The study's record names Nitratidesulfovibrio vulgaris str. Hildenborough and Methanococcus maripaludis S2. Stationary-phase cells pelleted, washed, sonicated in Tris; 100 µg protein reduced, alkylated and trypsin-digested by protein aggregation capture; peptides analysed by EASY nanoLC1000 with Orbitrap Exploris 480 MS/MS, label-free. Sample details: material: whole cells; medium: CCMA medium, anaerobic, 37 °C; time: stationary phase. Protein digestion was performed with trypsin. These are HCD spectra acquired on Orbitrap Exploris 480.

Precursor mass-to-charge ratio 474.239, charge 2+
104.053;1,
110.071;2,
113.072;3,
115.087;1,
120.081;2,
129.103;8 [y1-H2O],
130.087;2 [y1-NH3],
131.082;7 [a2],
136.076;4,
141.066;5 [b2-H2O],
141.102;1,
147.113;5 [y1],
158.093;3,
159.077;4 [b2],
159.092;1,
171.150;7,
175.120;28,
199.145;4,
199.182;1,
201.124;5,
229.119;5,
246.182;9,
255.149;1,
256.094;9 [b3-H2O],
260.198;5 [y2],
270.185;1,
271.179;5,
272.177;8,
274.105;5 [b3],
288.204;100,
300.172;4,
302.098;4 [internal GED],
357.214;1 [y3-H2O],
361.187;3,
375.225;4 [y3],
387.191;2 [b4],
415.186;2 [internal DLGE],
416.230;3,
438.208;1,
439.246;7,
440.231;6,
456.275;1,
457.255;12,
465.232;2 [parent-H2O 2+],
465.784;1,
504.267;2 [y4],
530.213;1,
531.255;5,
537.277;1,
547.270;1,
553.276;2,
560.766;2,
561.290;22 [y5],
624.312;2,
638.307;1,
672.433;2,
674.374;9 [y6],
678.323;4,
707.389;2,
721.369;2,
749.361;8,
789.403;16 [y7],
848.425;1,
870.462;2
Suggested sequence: GTDLGEDLK
Confidence: near certain
Bond coverage: 7 of 8; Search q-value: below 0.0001; Order not shown by the fragments: G1-T2